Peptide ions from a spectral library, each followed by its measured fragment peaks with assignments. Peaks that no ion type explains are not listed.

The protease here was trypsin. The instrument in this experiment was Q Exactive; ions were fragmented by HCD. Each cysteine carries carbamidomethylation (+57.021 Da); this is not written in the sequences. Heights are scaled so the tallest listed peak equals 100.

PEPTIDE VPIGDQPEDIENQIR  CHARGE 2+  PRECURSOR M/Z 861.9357
• 1113.552 [100] "y9"
• 1413.662 [41] "y12"
• 197.129 [25] "b2"
• 812.906 [25] "y14^2+ isotope"
• 183.150 [23] "int(PI-CO)"
• 812.404 [21] "y14^2+"
• 772.431 [20] "y6"
• 1241.609 [19] "y10"
• 383.192 [19] "int(PIGD)"
• 511.251 [19] "int(PIGDQ)"
• 1527.736 [15] "y13 isotope"
• 1526.724 [14] "y13"
• 175.119 [12] "y1"
• 169.134 [12] "a2"
• 1356.629 [12] "y11"
• 530.308 [11] "y4"
• 1224.599 [10] "y10-NH3"
• 211.146 [9] "int(PI)"
• 367.232 [9] "b4"
• 610.320 [8] "b6"
• 1016.482 [7] "y8"
How sure: 99%

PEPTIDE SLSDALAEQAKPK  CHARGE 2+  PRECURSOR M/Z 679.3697
• 173.129 [100] "a2"
• 771.437 [51] "y7"
• 1157.611 [45] "y11"
• 244.165 [40] "y2"
• 201.123 [39] "b2"
• 884.520 [34] "y8"
• 129.102 [26] "y1-H2O"
• 700.403 [19] "y6"
• 274.103 [19] "int(SDA)"
• 1070.583 [17] "y10"
• 955.558 [16] "y9"
• 456.210 [14] "b5-H2O"
• 579.312 [14] "y11^2+"
• 474.220 [13] "b5"
• 329.147 [11] "int(AEQ)"
• 571.356 [10] "y5"
• 147.113 [9] "y1"
• 400.183 [7] "int(AEQA)"
• 203.066 [7] "int(SD)"
• 443.299 [7] "y4"
• 328.200 [7] "int(QAK)"
• 387.189 [6] "int(LSDA)"
• 288.155 [6] "b3"
• 372.260 [6] "y3"
• 226.155 [6] "y2-H2O"
• 569.297 [5] "b6-H2O"
• 300.154 [5] "int(DAL)"
How sure: 99%

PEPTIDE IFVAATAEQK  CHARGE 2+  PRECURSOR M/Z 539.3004
• 233.165 [100] "a2"
• 261.160 [83] "b2"
• 120.081 [79] "imm. F"
• 718.373 [71] "y7"
• 817.445 [69] "y8"
• 647.339 [29] "y6"
• 576.303 [20] "y5"
• 258.145 [15] "y2-NH3"
• 475.251 [14] "y4"
• 964.510 [11] "y9"
• 275.172 [11] "y2"
• 404.213 [10] "y3"
• 257.161 [8] "y2-H2O"
• 386.201 [8] "y3-H2O"
• 171.114 [7] "int(VA)"
• 129.102 [6] "y1-H2O"
How sure: 99%

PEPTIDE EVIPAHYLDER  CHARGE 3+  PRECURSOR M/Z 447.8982
• 304.162 [100] "y2"
• 695.337 [62] "y5"
• 110.072 [60] "imm. H"
• 416.701 [49] "y6^2+"
• 201.123 [36] "a2"
• 500.747 [35] "y8^2+"
• 532.273 [24] "y4"
• 832.395 [22] "y6"
• 306.156 [21] "int(PAH)"
• 136.076 [19] "imm. Y"
• 175.119 [18] "y1"
• 452.221 [17] "y7^2+"
• 697.332 [17] "int(PAHYLD)"
• 903.433 [16] "y7"
• 419.188 [16] "y3"
• 529.241 [15] "int(HYLD)"
• 209.104 [14] "int(AH)"
• 334.166 [13] "y8^3+"
• 141.102 [11] "int(PA-CO)"
• 301.130 [10] "int(HY)"
• 229.118 [10] "b2"
• 469.220 [8] "int(PAHY)"
• 211.108 [7] "b2-H2O"
• 273.135 [7] "int(HY-CO)"
• 102.055 [6] "a1"
• 1000.486 [5] "y8"
• 169.097 [5] "int(PA)"
• 181.109 [4] "int(AH-CO)"
• 372.166 [4] "int(AHY)"
How sure: 99%